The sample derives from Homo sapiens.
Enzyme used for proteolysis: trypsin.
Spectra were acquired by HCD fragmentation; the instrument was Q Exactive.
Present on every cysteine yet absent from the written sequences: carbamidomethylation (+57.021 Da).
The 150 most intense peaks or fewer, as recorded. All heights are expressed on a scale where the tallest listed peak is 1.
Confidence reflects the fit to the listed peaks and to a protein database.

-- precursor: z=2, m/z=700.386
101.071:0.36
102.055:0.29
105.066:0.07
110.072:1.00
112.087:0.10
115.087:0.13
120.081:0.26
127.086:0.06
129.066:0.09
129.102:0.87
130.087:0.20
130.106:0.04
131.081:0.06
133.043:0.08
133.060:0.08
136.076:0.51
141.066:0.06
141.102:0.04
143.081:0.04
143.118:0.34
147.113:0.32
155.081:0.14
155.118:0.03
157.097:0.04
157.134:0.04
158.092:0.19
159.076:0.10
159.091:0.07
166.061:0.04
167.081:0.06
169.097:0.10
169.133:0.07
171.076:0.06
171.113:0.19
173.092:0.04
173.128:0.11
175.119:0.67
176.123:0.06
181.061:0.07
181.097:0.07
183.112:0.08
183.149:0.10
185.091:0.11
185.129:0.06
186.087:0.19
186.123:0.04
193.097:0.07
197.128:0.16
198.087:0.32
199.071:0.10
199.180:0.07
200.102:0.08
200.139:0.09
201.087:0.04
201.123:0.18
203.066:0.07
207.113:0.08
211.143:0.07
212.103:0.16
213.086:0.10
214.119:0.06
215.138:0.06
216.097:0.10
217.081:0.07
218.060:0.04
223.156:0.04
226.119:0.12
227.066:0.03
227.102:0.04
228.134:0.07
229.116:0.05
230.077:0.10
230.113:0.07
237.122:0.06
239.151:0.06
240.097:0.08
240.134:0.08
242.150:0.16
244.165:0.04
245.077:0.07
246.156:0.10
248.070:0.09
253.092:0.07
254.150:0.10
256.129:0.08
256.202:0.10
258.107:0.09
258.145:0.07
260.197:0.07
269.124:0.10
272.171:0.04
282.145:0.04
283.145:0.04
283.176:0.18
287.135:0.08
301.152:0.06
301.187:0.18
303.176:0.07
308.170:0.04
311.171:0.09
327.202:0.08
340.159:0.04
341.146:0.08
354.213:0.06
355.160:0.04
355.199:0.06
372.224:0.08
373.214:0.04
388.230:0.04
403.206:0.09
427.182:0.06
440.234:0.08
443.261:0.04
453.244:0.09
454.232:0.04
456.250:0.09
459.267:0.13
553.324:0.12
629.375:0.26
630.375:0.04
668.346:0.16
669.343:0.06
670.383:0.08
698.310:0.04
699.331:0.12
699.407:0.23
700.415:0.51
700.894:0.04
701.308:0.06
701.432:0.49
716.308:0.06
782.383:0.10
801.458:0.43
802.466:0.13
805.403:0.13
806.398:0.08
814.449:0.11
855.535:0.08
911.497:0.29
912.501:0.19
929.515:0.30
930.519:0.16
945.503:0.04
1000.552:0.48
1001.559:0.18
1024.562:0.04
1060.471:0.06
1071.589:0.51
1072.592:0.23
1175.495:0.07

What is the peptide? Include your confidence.
GTGIAAQTAGIAAAAR, probability 0.99

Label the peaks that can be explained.
101.071: immonium Q; 112.087: immonium R-NH3; 131.081: a2; 141.066: b2-H2O; 158.092: y1-NH3; 159.076: b2; 175.119: y1; 176.123: y1+i; 198.087: b3-H2O; 212.103: internal TAG-H2O; 214.119: internal AAA; 216.097: b3; 230.113: internal TAG; 242.150: internal GIA; 246.156: y2; 301.152: internal AQT; 311.171: b4-H2O; 327.202: internal IAAA; 388.230: y4; 453.244: b6-H2O; 459.267: y5; 629.375: y7; 630.375: y7+i; 801.458: y9; 802.466: y9+i; 911.497: y10-H2O; 912.501: y10-H2O+i; 929.515: y10; 930.519: y10+i; 1000.552: y11; 1001.559: y11+i; 1071.589: y12; 1072.592: y12+i

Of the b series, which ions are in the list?
b2 and b3.